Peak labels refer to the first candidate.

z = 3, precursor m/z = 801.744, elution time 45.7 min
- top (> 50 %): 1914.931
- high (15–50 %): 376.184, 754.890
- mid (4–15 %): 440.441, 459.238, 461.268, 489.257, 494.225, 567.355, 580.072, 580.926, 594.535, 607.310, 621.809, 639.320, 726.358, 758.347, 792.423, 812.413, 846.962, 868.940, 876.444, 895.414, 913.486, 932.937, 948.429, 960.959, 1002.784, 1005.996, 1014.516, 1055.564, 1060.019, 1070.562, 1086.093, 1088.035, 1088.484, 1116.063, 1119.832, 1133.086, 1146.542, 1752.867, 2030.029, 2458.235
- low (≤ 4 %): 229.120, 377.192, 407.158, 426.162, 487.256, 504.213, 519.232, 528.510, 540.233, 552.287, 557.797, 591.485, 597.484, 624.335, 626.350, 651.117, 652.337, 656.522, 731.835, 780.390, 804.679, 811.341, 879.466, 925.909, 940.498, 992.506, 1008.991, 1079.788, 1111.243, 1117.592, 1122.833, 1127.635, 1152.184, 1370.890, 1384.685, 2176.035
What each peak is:
b2: 229.120
b3: 376.184
internal YQD: 407.158
internal YQDP: 504.213
internal FIYQ: 552.287
internal PILKD: 567.355
b5: 652.337
y12^2+: 754.890
b6: 780.390
y13^2+: 812.413
y14^2+: 876.444
b7: 895.414
b16-NH3^2+: 960.959
y16-NH3^2+: 1005.996
y16^2+: 1014.516
y17^2+: 1088.035
y15: 1914.931
Candidates, best first:
1. IDFIYQDPYPILKDDTQYR (90%)
Modified residues: none | Formula: C112H163N25O34 | Cleavages seen: 6 of 18 | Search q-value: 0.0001 | Neutral mass: 2402.210 Da | Order not fixed by the main ion series: I1-D2, P8-R19

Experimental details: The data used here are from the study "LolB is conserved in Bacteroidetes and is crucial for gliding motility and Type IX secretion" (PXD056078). Source organism: Flavobacterium johnsoniae. Proteins were cut into peptides with trypsin. Tandem mass spectra were obtained on timsTOF Pro.